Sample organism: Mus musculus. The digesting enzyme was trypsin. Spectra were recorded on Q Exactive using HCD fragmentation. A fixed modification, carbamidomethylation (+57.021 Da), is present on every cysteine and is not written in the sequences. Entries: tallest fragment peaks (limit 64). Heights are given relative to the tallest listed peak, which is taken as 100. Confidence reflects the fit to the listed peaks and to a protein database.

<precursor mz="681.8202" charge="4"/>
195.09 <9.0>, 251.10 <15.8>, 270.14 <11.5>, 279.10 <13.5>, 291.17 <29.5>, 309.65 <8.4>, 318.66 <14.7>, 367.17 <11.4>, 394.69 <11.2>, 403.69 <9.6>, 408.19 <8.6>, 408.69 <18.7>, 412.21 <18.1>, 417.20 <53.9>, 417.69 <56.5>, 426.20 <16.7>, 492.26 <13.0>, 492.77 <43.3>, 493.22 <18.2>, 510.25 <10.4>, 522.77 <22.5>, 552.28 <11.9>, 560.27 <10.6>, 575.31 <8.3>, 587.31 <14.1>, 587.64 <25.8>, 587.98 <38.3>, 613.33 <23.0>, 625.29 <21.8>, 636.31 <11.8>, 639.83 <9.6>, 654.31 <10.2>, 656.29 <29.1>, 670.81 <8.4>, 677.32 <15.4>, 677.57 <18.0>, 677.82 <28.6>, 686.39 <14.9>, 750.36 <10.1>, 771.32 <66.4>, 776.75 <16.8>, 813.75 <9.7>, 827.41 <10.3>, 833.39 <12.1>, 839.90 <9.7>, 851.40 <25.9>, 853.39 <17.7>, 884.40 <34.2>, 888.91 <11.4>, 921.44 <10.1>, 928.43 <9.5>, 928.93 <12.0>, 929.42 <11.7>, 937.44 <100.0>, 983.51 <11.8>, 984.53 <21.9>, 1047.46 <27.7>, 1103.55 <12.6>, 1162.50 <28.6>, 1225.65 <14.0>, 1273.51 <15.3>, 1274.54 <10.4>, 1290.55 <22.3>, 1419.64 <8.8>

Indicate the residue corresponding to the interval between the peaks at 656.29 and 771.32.
The residue mass of aspartate (D) is 115.03, which matches the gap of 115.03.

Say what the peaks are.
291.17 (y(3)) | 656.29 (y(6)) | 771.32 (y(7)) | 884.40 (y(8)) | 1047.46 (y(9)) | 1162.50 (y(10)) | 1290.55 (y(11)) | 853.39 (y(14) 2+) | 888.91 (y(15) 2+) | 937.44 (y(16) 2+) | 625.29 (y(16) 3+) | 195.09 (b(2)) | 636.31 (b(6)) | 318.66 (b(6) 2+) | 750.36 (b(7)) | 851.40 (b(8)) | 426.20 (b(8) 2+) | 510.25 (b(10) 2+) | 1273.51 (y(11)-NH3) | 928.43 (y(16)-H2O 2+) | 928.93 (y(16)-NH3 2+) | 309.65 (b(6)-H2O 2+) | 367.17 (b(7)-NH3 2+) | 833.39 (b(8)-H2O) | 417.20 (b(8)-H2O 2+) | 417.69 (b(8)-NH3 2+) | 677.32 (p-H2O 4+) | 677.57 (p-NH3 4+) | 251.10 (internal YS) | 270.14 (internal TPA) | 279.10 (internal DY) | 677.82 (p-NH3 4+ M+1)

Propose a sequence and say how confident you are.
HGKPTDNTPATWKQDYIDYSDSGK (0.99)

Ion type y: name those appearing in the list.
y3, y6, y7, y8, y9, y10, y11, y14, y15 and y16.

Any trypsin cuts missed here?
1, namely after K13.